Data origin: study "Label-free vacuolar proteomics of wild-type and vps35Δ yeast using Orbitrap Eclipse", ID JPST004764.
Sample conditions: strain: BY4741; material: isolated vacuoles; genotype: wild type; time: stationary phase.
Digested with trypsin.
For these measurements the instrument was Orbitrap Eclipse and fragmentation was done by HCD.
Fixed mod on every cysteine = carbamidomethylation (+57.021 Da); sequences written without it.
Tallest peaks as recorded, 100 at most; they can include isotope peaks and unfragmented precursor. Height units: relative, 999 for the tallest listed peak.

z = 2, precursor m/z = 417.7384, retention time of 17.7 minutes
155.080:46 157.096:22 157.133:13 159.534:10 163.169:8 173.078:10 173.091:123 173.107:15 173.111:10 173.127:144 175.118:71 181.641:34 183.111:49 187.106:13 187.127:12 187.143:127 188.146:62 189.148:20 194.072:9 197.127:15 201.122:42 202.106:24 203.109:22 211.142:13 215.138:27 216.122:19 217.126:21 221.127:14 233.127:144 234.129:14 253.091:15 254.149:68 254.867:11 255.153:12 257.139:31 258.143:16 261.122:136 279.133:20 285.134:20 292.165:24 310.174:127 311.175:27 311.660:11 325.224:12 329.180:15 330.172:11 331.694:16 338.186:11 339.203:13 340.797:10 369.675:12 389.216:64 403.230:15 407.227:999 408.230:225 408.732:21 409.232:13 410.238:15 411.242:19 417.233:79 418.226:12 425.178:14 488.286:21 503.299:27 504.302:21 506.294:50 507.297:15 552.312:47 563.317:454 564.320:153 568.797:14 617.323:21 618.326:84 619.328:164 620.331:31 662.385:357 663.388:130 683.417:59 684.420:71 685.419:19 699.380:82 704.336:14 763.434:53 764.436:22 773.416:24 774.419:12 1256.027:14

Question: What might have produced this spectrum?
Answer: ATVGVPYK, high, 99%

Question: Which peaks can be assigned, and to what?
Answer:
ion	m/z
y3	407.227
y5	563.317
y6	662.385
y3 iso1	408.230
y5 iso1	564.320
internal PY-CO	233.127
internal TV-CO	173.127
internal PY	261.122
y6 iso1	663.388
y2	310.174
b2	173.091
b3-H2O	254.149
y3-H2O	389.216
y7	763.434
y4	506.294
internal TV-H2O	183.111
b2-H2O	155.080
internal TV	201.122
y2 iso1	311.175
y2-H2O	292.165
internal VG	157.096
y7 iso1	764.436
y4-H2O	488.286
y6^2+	331.694
internal TVG	258.143
y4 iso1	507.297
b5-H2O	410.238
internal VP	197.127
b4	329.180
internal PY-CO iso1	234.129
y3 iso2	409.232
b3-H2O iso1	255.153

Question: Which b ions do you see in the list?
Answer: b2 and b4.

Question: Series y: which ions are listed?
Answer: y2, y3, y4, y5, y6 and y7.

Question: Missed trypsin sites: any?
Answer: Zero missed sites.

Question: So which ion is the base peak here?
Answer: That's y3 at m/z 407.227, in other words the last 3 residues (PYK), charge 1+.